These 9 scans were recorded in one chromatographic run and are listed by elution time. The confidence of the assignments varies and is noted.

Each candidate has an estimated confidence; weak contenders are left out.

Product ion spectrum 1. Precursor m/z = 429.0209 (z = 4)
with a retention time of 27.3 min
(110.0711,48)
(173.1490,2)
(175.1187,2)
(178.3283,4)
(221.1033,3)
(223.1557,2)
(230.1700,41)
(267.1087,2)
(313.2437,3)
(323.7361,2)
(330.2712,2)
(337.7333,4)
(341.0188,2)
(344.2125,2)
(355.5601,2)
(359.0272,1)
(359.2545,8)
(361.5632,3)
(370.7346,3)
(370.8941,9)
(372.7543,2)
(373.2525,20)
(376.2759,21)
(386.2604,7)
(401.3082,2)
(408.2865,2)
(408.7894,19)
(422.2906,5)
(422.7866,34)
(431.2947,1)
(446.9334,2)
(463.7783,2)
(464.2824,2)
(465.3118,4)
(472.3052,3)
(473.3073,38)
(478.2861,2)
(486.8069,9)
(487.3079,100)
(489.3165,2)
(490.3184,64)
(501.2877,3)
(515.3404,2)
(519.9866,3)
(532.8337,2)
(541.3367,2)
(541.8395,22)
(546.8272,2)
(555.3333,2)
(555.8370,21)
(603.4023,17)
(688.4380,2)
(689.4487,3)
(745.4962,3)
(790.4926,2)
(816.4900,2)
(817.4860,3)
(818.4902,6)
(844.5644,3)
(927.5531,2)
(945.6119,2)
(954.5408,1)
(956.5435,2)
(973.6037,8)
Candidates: {"(tmt)-SK(tmt)AVEHINK(tmt)": "99%"}
Calculated monoisotopic mass: 1712.0553 Da
Protein match: Alpha-enolase (ENO1, P06733)
Species: Homo sapiens
Labelled peaks: 376.2759 y_1; 490.3184 y_2; 603.4023 y_3; 370.7346 y_4²⁺; 337.7333 b_2²⁺; 745.4962 b_3; 373.2525 b_3²⁺; 844.5644 b_4; 422.7866 b_4²⁺; 973.6037 b_5; 487.3079 b_5²⁺; 555.8370 b_6²⁺; 370.8941 b_6³⁺; 472.3052 y_2-H2O; 546.8272 b_6-H2O²⁺; 945.6119 a_5; 267.1087 int(EH); 110.0711 imm. H; 230.1700 tag ion

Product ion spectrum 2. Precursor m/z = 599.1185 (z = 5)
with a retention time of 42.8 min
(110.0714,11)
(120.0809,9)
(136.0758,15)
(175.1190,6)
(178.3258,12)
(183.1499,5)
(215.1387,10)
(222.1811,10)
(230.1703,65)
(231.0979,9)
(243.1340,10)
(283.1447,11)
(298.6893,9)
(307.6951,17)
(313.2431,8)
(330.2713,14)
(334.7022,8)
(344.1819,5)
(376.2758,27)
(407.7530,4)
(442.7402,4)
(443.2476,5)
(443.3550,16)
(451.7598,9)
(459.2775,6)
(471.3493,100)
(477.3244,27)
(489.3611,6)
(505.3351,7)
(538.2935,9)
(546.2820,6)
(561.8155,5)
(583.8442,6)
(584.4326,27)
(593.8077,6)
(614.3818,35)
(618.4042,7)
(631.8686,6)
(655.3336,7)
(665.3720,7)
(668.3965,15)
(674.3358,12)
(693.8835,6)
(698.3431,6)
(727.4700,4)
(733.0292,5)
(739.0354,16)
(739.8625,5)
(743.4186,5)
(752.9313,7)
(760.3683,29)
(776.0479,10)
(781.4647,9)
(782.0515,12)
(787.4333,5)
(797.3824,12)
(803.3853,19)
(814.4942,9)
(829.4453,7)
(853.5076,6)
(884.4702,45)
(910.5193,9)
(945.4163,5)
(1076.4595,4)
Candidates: {"K(tmt)LLEGEESRLESGMQNM(ox)SIHTK(tmt)": "80%", "K(tmt)LLEGEESRLESGM(ox)QNMSIHTK(tmt)": "15%"}
These differ only in where the modification sits.
Protein match: Keratin, type II cytoskeletal 8 (KRT8, P05787)
Species: Homo sapiens
Labelled peaks, taking the likeliest candidate: 376.2758 y_1; 477.3244 y_2; 614.3818 y_3; 307.6951 y_3²⁺; 727.4700 y_4; 814.4942 y_5; 407.7530 y_5²⁺; 538.2935 y_7²⁺; 739.8625 y_11²⁺; 655.3336 y_15³⁺; 698.3431 y_16³⁺; 760.3683 y_18³⁺; 803.3853 y_19³⁺; 471.3493 b_2; 584.4326 b_3; 829.4453 b_13²⁺; 298.6893 y_3-H2O²⁺; 593.8077 y_8-NH3²⁺; 330.2713 a_1; 443.3550 a_2; 215.1387 int(LE-CO); 243.1340 int(LE); 110.0714 imm. H; 230.1703 tag ion

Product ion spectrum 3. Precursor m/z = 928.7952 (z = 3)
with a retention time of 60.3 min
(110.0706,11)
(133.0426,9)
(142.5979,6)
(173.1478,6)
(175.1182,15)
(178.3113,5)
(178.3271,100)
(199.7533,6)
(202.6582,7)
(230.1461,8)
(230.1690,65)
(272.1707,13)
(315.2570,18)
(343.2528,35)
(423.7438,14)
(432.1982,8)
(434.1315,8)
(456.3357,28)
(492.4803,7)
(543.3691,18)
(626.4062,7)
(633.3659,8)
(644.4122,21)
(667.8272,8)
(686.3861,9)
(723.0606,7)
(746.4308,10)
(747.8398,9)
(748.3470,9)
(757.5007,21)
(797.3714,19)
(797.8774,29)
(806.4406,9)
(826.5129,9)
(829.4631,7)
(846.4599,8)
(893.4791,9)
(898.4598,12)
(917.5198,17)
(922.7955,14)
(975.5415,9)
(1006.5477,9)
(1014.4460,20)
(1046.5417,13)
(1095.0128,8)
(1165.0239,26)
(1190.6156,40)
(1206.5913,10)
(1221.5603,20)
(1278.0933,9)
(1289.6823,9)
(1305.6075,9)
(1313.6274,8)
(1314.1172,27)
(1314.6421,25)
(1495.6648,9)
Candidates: {"(tmt)-LLATLC(cam)SAEVC(cam)Q(deam)C(cam)AEGK(tmt)C(cam)PR isolated at M+2": "45%", "(tmt)-LLATLC(cam)SAEVC(cam)QC(cam)AEGK(tmt)C(cam)PR isolated at M+3": "45%"}
A deamidated peptide is hard to tell from a heavier isotope of the unmodified one.
Labelled peaks, taking the likeliest candidate: 175.1182 y_1; 272.1707 y_2; 432.1982 y_3; 423.7438 y_5²⁺; 1046.5417 y_7; 1206.5913 y_8; 1495.6648 y_10; 748.3470 y_10²⁺; 797.8774 y_11²⁺; 343.2528 b_1; 456.3357 b_2; 829.4631 y_5-NH3; 315.2570 a_1; 133.0426 imm. C(cam); 230.1690 tag ion

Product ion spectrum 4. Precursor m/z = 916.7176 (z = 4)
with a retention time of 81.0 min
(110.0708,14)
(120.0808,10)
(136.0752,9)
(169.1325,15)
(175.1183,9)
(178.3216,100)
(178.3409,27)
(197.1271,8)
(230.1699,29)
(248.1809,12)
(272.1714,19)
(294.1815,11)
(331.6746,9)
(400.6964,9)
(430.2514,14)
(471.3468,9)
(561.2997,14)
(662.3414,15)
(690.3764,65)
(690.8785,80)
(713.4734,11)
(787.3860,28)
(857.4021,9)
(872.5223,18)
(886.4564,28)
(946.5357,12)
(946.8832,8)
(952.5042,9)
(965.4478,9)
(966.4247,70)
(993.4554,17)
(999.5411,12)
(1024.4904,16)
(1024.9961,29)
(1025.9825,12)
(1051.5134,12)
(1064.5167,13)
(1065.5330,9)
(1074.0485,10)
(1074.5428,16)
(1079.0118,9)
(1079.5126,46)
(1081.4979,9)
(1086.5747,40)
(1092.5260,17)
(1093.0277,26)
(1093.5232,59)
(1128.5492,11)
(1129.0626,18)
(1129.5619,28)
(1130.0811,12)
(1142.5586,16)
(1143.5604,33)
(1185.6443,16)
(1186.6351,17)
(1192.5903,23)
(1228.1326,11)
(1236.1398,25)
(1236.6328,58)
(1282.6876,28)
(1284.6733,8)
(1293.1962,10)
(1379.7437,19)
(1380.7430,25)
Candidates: {"(tmt)-AEMTC(cam)SGILPIDQMRDHVPPVSLVC(cam)QNIPR isolated at M+1": "99%"}
Calculated monoisotopic mass: 3661.8404 Da
Protein match: Large subunit GTPase 1 homolog (LSG1, Q9H089)
Species: Homo sapiens
Labelled peaks: 175.1183 y_1; 272.1714 y_2; 787.3860 y_6; 886.4564 y_7; 999.5411 y_8; 1086.5747 y_9; 1185.6443 y_10; 1282.6876 y_11; 1379.7437 y_12; 690.3764 y_12²⁺; 1236.1398 y_21²⁺; 430.2514 b_2; 561.2997 b_3; 662.3414 b_4; 966.4247 b_7; 1079.5126 b_8; 1192.5903 b_9; 1024.4904 b_16²⁺; 1093.0277 b_17²⁺; 1142.5586 b_18²⁺; 1093.5232 b_27³⁺; 1051.5134 a_8; 169.1325 int(VP-CO); 197.1271 int(VP); 294.1815 int(VPP); 110.0708 imm. H; 230.1699 tag ion; 690.8785 y_12²⁺+i; 1024.9961 b_16²⁺+i; 1236.6328 y_21²⁺+i; 1380.7430 y_12+i

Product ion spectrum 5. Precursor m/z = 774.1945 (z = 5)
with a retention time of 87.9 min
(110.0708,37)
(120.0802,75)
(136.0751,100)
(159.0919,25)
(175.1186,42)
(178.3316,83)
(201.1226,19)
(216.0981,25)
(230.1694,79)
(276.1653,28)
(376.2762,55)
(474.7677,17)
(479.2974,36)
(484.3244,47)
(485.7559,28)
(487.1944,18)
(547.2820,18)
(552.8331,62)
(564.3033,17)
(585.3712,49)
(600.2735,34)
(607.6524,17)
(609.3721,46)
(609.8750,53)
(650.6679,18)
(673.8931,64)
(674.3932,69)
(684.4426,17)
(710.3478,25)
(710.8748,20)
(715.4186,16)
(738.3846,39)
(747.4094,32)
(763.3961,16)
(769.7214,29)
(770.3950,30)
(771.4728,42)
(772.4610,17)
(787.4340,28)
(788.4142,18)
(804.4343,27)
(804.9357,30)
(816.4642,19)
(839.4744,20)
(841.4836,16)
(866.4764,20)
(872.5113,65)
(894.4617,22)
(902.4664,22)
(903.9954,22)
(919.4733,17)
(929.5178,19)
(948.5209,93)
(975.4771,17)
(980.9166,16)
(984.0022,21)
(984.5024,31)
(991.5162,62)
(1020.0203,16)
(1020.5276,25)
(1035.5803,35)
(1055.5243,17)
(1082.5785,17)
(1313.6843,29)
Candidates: {"(tmt)-GK(tmt)NQAFIEM(ox)NTEEAANTMVNYYTSVTPVLR isolated at M+1": "80%", "(tmt)-GK(tmt)NQAFIEM(ox)NTEEAANTMVN(deam)YYTSVTPVLR": "15%", "(tmt)-GK(tmt)NQAFIEM(ox)NTEEAAN(deam)TMVNYYTSVTPVLR": "5%"}
A deamidated peptide is hard to tell from a heavier isotope of the unmodified one.
Protein match: Polypyrimidine tract-binding protein 1 (PTBP1, P26599)
Species: Homo sapiens
Labelled peaks, taking the likeliest candidate: 175.1186 y_1; 484.3244 y_4; 585.3712 y_5; 684.4426 y_6; 771.4728 y_7; 872.5113 y_8; 1035.5803 y_9; 479.2974 b_5²⁺; 552.8331 b_6²⁺; 609.3721 b_7²⁺; 673.8931 b_8²⁺; 747.4094 b_9²⁺; 804.4343 b_10²⁺; 919.4733 b_12²⁺; 984.0022 b_13²⁺; 763.3961 y_13-NH3²⁺; 975.4771 b_13-NH3²⁺; 770.3950 p-H2O⁵⁺; 120.0802 imm. F; 136.0751 imm. Y; 230.1694 tag ion; 609.8750 b_7²⁺+i; 674.3932 b_8²⁺+i; 804.9357 b_10²⁺+i; 984.5024 b_13²⁺+i

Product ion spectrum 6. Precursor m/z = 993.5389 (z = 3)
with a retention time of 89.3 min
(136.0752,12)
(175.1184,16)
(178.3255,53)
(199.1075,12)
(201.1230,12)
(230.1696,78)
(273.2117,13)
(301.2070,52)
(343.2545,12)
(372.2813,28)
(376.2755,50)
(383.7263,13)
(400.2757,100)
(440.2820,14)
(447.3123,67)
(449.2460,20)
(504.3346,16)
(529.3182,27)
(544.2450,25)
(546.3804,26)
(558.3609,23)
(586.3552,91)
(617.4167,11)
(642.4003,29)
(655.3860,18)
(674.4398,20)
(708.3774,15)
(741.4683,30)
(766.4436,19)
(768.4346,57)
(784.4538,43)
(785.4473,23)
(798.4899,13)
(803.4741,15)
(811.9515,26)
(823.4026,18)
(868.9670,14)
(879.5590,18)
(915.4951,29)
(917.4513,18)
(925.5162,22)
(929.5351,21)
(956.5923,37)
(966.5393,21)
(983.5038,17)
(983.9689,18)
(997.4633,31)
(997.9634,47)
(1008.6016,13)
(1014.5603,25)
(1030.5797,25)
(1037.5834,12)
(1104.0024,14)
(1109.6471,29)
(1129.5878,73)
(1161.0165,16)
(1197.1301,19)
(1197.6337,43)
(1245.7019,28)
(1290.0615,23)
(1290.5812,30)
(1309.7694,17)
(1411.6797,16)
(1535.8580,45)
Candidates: {"(tmt)-AVWPTMVDINSPESLTEAYK(tmt)LR": "99%"}
Calculated monoisotopic mass: 2977.5989 Da
Protein match: Peroxisomal acyl-coenzyme A oxidase 1 (ACOX1, Q15067)
Species: Homo sapiens
Labelled peaks: 175.1184 y_1; 879.5590 y_5; 440.2820 y_5²⁺; 1008.6016 y_6; 1109.6471 y_7; 1309.7694 y_9; 655.3860 y_9²⁺; 1535.8580 y_11; 768.4346 y_11²⁺; 811.9515 y_12²⁺; 868.9670 y_13²⁺; 925.5162 y_14²⁺; 1197.1301 y_19²⁺; 301.2070 b_1; 400.2757 b_2; 586.3552 b_3; 784.4538 b_5; 915.4951 b_6; 1014.5603 b_7; 1129.5878 b_8; 766.4436 b_5-H2O; 273.2117 a_1; 372.2813 a_2; 558.3609 a_3; 199.1075 int(PT); 201.1230 int(SL); 544.2450 int(PTMVD); 136.0752 imm. Y; 230.1696 tag ion; 1197.6337 y_19²⁺+i

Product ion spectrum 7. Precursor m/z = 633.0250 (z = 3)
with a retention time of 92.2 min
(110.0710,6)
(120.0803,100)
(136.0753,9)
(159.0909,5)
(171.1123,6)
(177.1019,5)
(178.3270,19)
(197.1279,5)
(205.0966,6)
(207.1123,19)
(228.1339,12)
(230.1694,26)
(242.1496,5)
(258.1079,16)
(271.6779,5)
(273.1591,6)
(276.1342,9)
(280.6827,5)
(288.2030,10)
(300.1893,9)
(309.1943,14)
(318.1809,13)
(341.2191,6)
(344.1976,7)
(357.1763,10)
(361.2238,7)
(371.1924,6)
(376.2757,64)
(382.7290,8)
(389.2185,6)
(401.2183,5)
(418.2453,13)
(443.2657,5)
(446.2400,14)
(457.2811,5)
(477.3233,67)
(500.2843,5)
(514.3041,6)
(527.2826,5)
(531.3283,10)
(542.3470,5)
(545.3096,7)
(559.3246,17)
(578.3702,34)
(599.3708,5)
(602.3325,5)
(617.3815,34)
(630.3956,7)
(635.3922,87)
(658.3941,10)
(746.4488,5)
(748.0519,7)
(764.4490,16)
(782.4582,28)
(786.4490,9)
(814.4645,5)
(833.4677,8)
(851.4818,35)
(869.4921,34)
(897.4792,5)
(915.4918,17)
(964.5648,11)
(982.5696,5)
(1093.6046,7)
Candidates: {"LGFAGLVQEISFGTTK(tmt)": "99%"}
Calculated monoisotopic mass: 1896.0560 Da
Protein match: T-complex protein 1 subunit epsilon (CCT5, P48643)
Species: Homo sapiens
Labelled peaks: 376.2757 y_1; 477.3233 y_2; 578.3702 y_3; 635.3922 y_4; 782.4582 y_5; 869.4921 y_6; 982.5696 y_7; 171.1123 b_2; 318.1809 b_3; 389.2185 b_4; 446.2400 b_5; 559.3246 b_6; 658.3941 b_7; 786.4490 b_8; 915.4918 b_9; 280.6827 y_3-H2O²⁺; 617.3815 y_4-H2O; 309.1943 y_4-H2O²⁺; 764.4490 y_5-H2O; 382.7290 y_5-H2O²⁺; 851.4818 y_6-H2O; 964.5648 y_7-H2O; 1093.6046 y_8-H2O; 897.4792 b_9-H2O; 361.2238 a_4; 418.2453 a_5; 531.3283 a_6; 630.3956 a_7; 177.1019 int(GF-CO); 205.0966 int(GF); 228.1339 int(VQ); 242.1496 int(AGL); 258.1079 int(QE); 276.1342 int(GFA); 341.2191 int(LVQ); 357.1763 int(VQE); 371.1924 int(QEI); 120.0803 imm. F; 230.1694 tag ion

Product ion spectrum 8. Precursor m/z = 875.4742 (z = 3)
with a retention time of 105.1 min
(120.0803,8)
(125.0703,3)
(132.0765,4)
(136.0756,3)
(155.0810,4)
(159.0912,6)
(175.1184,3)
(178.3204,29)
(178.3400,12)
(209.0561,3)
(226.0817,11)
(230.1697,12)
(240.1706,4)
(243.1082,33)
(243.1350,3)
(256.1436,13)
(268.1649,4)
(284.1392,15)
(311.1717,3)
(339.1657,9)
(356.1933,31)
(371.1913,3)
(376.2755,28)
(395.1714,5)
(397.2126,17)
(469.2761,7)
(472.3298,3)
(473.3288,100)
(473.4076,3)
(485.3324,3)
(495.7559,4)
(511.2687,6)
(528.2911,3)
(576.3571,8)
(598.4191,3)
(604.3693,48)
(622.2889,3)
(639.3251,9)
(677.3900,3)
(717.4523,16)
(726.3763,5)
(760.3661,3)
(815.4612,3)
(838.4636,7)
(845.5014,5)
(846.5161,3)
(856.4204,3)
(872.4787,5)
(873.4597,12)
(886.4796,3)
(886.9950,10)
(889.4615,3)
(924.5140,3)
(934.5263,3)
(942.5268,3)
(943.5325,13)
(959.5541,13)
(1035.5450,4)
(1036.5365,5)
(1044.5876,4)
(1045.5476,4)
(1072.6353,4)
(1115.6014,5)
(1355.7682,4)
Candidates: {"NQLIEQFPGIEPWLNQIMPK(tmt)": "99%"}
Calculated monoisotopic mass: 2623.4035 Da
Protein match: Malignant T-cell-amplified sequence 1 (MCTS1, Q9ULC4)
Species: Homo sapiens
Labelled peaks: 376.2755 y_1; 473.3288 y_2; 604.3693 y_3; 717.4523 y_4; 959.5541 y_6; 1072.6353 y_7; 1355.7682 y_9; 243.1082 b_2; 356.1933 b_3; 469.2761 b_4; 726.3763 b_6; 942.5268 y_6-NH3; 226.0817 b_2-NH3; 339.1657 b_3-NH3; 856.4204 b_7-NH3; 155.0810 int(PG); 243.1350 int(IE); 256.1436 int(PW-CO); 268.1649 int(PGI); 284.1392 int(PW); 371.1913 int(IEQ); 511.2687 int(PWLN); 639.3251 int(PWLNQ); 120.0803 imm. F; 159.0912 imm. W; 230.1697 tag ion

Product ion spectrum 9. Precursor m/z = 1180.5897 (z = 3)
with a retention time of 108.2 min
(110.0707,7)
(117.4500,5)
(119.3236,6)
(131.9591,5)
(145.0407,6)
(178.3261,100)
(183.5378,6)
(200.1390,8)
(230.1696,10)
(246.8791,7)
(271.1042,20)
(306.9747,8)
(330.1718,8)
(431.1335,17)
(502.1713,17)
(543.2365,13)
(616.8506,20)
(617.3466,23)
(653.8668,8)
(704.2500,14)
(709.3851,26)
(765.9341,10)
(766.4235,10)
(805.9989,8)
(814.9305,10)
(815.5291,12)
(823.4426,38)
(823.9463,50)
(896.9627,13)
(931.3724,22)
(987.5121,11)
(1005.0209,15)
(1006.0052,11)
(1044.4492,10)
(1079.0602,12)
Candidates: {"(tmt)-K(tmt)LDTNSDGQLDFSEFLNLIGGLAMAC(cam)HD": "90%"}
Calculated monoisotopic mass: 3538.7478 Da
Protein match: Protein S100-A11 (S100A11, P31949)
Species: Homo sapiens
Labelled peaks: 271.1042 y_2; 431.1335 y_3; 502.1713 y_4; 704.2500 y_6; 931.3724 y_9; 1044.4492 y_10; 815.5291 b_3; 616.8506 b_7²⁺; 709.3851 b_9²⁺; 765.9341 b_10²⁺; 823.4426 b_11²⁺; 896.9627 b_12²⁺; 1005.0209 b_14²⁺; 814.9305 b_11-NH3²⁺; 110.0707 imm. H; 230.1696 tag ion; 617.3466 b_7²⁺+i; 823.9463 b_11²⁺+i

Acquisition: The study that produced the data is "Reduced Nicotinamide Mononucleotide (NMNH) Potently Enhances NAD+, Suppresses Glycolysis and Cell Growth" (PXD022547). Species of origin: Homo sapiens. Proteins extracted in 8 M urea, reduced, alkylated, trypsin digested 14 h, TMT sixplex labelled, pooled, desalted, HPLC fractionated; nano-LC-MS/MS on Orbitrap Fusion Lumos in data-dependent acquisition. Protein cleavage by trypsin. Fragmentation by HCD; spectra measured on Orbitrap Fusion Lumos.